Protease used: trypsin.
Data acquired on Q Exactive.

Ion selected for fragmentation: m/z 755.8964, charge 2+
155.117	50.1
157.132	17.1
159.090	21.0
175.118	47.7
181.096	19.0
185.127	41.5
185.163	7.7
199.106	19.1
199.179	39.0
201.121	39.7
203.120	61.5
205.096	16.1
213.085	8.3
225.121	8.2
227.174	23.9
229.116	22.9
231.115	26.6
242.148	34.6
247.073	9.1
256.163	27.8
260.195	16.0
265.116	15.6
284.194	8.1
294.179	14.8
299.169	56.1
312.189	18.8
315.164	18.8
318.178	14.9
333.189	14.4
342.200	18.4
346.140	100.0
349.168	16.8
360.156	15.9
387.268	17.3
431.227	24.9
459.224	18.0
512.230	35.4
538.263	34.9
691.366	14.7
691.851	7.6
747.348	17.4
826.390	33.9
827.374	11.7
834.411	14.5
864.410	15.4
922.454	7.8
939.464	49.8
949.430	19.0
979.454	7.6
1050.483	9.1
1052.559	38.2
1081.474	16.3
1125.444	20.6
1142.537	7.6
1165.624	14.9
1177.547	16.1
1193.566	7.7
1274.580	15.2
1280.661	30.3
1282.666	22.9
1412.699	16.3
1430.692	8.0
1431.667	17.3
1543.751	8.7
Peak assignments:
203.120  a2
231.115  b2
315.164  int(INS)
342.200  int(DII)
346.140  b3
349.168  y3
360.156  int(MDI)
431.227  a4
459.224  b4
512.230  y4
826.390  y7
922.454  y8-NH3
939.464  y8
1052.559  y9
1165.624  y10
1280.661  y11
Putative peptide: VMDIIINSLYSDK [99%]
Modified residues: none
Chemical formula: C67H111N15O22S
Calculated monoisotopic mass: 1509.7749 Da
Precursor error: +2.2 ppm
Intensity explained: 35%
Bonds covered: 7 of 12
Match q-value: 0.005